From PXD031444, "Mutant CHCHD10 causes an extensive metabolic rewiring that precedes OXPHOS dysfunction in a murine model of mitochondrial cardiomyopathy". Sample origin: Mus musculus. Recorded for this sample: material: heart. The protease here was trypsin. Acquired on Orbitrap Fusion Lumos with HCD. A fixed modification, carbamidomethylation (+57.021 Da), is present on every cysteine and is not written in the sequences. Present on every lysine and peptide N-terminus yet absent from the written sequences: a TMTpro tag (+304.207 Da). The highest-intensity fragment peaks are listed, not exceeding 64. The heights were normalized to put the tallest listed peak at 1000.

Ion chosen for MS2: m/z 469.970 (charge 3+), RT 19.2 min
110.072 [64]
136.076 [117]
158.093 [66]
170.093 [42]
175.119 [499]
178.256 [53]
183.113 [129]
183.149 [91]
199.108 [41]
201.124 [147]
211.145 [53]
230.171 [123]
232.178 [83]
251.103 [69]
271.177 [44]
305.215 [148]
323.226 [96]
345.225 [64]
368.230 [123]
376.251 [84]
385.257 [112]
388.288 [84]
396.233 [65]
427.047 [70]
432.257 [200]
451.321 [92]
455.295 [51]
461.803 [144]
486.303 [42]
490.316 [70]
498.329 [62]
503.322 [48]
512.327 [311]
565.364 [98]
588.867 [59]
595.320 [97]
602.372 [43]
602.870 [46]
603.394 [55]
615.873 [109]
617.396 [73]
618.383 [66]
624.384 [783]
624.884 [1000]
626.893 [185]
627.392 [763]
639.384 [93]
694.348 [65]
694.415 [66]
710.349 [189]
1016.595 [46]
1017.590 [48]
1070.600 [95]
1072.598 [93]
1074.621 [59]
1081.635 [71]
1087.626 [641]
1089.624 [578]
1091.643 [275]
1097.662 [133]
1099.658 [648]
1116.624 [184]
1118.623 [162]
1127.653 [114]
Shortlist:
- ANKTPIR (tentative)
- ANKTPLR (tentative)
The sequence fits with Ile and with Leu.
Marked peaks, assuming the first:
* 175.119 = y1
* 385.257 = y3
* 486.303 = y4
* 376.251 = b1
* 461.803 = b3²⁺
* 512.327 = b4²⁺
* 617.396 = b6²⁺
* 158.093 = y1-NH3
* 271.177 = y2-NH3
* 368.230 = y3-NH3
* 503.322 = b4-H2O²⁺
* 305.215 = tag ion